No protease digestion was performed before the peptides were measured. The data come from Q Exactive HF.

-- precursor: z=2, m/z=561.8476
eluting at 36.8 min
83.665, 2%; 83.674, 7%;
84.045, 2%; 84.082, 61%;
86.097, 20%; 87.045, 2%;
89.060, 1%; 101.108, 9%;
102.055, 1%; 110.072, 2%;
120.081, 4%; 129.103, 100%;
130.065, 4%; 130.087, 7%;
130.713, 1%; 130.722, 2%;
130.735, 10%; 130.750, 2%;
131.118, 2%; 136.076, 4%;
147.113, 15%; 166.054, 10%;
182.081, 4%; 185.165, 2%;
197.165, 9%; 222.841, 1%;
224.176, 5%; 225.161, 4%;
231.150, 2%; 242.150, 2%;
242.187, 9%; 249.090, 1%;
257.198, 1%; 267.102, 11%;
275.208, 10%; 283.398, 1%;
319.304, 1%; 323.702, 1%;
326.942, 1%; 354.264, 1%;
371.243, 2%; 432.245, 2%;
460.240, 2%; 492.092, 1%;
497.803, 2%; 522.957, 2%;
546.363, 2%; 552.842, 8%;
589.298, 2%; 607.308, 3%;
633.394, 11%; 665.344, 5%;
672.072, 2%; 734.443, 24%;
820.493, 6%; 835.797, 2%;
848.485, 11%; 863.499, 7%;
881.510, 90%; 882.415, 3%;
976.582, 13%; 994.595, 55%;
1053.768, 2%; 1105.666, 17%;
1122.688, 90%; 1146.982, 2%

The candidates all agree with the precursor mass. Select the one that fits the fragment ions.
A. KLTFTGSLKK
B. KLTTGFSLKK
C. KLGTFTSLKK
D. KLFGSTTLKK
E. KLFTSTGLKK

The answer is E. A count of matched b and y ions gives 9 for A, 8 for B, 8 for C, 9 for D and 11 for E.

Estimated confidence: 0.99
Identified fragments:
K-NH3 immonium: 84.082
L/I immonium: 86.097
a1+: 101.108
F immonium: 120.081
y1-H2O+: 129.103
y1-NH3+: 130.087
y1+: 147.113
b2-H2O+: 224.176
b2-NH3+: 225.161
b2+: 242.187
y2-H2O+: 257.198
y2+: 275.208
b3-H2O+: 371.243
y9++: 497.803
y5+: 546.363
prec-H2O++: 552.842
y6+: 633.394
y7+: 734.443
a8+: 820.493
b8+: 848.485
y8-H2O+: 863.499
y8+: 881.510
b9+: 976.582
y9+: 994.595
prec+: 1122.688